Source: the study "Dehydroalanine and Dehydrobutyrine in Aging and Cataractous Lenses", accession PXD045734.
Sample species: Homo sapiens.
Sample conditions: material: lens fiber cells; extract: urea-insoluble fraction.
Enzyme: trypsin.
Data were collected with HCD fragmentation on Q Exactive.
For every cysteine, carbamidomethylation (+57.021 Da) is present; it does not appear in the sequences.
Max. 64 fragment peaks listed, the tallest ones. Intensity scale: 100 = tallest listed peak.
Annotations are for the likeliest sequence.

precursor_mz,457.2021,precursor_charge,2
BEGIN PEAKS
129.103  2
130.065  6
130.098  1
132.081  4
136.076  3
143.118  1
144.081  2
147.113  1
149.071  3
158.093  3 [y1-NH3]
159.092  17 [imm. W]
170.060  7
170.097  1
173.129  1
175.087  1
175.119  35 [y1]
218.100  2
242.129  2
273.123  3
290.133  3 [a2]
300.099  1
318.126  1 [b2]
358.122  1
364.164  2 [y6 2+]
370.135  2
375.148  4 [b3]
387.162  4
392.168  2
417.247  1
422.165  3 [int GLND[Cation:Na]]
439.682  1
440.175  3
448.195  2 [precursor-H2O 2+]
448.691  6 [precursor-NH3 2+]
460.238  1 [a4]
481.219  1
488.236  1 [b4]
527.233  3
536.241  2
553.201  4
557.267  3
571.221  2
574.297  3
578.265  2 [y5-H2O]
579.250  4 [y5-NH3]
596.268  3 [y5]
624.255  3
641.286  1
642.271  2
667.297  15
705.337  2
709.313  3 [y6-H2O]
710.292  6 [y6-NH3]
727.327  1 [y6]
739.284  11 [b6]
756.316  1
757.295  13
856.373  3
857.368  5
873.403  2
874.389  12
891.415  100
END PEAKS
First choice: WMGLNDR, carrying a sodium ion in place of a proton (+21.982 Da) at an undetermined site
P(correct): 0.90